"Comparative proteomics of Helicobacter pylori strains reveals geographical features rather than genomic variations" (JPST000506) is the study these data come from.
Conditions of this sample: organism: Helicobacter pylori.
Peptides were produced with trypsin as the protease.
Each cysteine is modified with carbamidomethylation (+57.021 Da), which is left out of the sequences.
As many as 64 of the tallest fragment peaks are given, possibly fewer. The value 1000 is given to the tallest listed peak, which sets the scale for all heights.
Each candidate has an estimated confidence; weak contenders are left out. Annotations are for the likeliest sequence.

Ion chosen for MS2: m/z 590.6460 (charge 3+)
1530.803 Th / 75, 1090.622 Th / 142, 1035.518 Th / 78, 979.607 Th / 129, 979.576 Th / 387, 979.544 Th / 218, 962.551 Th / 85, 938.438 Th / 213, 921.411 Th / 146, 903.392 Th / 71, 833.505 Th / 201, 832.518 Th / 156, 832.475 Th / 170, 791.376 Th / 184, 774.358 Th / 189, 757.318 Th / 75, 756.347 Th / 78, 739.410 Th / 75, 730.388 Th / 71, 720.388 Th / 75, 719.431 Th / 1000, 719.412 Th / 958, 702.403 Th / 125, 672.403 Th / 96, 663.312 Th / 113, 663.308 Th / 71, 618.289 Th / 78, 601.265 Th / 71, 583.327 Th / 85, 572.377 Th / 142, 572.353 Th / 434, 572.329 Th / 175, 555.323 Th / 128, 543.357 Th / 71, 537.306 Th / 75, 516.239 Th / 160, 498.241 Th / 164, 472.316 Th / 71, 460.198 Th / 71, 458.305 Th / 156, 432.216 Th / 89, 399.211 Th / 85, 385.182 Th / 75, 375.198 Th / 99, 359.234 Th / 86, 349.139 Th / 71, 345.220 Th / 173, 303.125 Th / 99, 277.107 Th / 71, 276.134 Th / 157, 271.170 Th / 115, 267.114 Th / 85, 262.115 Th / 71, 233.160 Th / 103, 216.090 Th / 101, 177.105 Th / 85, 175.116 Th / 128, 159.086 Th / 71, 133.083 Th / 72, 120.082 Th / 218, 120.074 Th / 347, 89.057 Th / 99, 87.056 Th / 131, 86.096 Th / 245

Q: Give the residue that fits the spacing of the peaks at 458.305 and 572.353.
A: Peak-to-peak difference 114.048; matches asparagine (N), residue mass 114.043.

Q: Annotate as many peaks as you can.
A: y6 = 719.412, y5 = 572.353, y8 = 979.576, imm L/I = 86.096, imm F = 120.082, b8 = 938.438, b7 = 791.376, y3 = 345.220, b5 = 516.239, internal FQ = 276.134, y4 = 458.305, y7 = 832.518, b8-NH3 = 921.411, y9-NH3 = 1090.622, imm N = 87.056, y5-NH3 = 555.323, y1 = 175.116, y6-NH3 = 702.403, internal LFN = 375.198, y8-NH3 = 962.551, b6 = 663.308

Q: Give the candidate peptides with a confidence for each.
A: VNTSNFQFLFNLGLR (confidence 0.99)

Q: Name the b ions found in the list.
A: b5, b6, b7 and b8.

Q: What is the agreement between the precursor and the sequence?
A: The theoretical m/z is 590.6493, which gives an error of -5.6 ppm.

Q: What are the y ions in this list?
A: y1, y3, y4, y5, y6, y7 and y8.

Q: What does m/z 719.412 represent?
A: Peak at m/z 719.412, assigned y6: the last 6 residues (FNLGLR), charge 1+.